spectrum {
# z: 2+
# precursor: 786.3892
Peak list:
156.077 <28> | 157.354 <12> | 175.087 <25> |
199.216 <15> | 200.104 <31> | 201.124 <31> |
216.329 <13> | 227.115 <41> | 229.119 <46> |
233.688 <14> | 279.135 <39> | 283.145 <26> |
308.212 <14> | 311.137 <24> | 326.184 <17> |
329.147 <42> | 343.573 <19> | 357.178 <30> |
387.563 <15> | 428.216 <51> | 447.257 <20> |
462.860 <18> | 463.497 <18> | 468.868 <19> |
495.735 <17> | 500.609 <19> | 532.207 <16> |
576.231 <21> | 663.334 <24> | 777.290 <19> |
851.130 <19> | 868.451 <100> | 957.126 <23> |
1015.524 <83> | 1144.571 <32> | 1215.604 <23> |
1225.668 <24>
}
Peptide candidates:
  VEQAEFSDLNLVAH, 99%
Chemical formula: C69H106N18O24
Monoisotopic mass: 1570.7627 Da
Bond coverage: 8 of 13
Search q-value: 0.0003
Organism: Mus musculus
Measured neutral mass: 1570.764 Da
Termini: one end was not made by the enzyme
Order not fixed by the main ion series: V1-E2, S7-L11
Marked peaks: y1 156.08 | int. QA 200.10 | a2 201.12 | y2 227.12 | b2 229.12 | int. EQA-H2O 311.14 | y3 326.18 | int. EQA 329.15 | b3 357.18 | b4 428.22 | y12-H2O++ 663.33 | y8 868.45 | y9 1015.52 | y10 1144.57 | y11 1215.60

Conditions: Derived from Mus musculus. The study identifies RNA sequence elements in mouse 3′ UTRs that direct transcripts to neurites, using a massively parallel reporter assay in neuronal cell lines. Proteins binding the identified localization elements were found by pull-down with desthiobiotinylated RNA probes from lysates of differentiated CAD or N2a cells, followed by LC-MS/MS. Peptides were produced with trypsin as the protease. What were the spectra measured on? Q Exactive HF. Multiply charged fragments may be listed at their singly charged m/z, since the data were charge-deconvoluted.